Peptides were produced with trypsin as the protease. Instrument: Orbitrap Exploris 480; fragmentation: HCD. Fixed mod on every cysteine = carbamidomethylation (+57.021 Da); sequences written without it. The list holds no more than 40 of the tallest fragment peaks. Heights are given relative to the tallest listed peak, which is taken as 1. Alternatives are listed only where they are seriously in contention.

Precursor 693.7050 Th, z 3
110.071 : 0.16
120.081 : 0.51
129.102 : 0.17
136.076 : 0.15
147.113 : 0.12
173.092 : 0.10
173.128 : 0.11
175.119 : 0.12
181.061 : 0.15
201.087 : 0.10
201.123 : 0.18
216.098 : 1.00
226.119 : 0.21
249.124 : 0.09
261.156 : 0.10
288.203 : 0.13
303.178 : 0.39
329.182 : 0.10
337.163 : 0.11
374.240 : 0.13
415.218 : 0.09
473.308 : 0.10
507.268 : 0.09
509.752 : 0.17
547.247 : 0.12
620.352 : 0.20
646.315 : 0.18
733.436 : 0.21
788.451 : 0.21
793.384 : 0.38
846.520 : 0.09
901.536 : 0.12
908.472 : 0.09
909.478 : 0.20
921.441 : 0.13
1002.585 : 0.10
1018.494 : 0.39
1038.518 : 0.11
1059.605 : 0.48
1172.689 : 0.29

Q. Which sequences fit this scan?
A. AQHLGILLGGTPQFVEDQR (confident)

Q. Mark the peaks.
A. 110.071 (H immonium), 120.081 (F immonium), 175.119 (y1), 216.098 (internal GGT), 226.119 (internal PQ), 303.178 (y2), 329.182 (internal LGGT), 337.163 (b3), 507.268 (b5), 509.752 (y8(2+)), 547.247 (y4), 620.352 (b6), 646.315 (y5), 733.436 (b7), 793.384 (y6), 846.520 (b8), 921.441 (y7), 1018.494 (y8)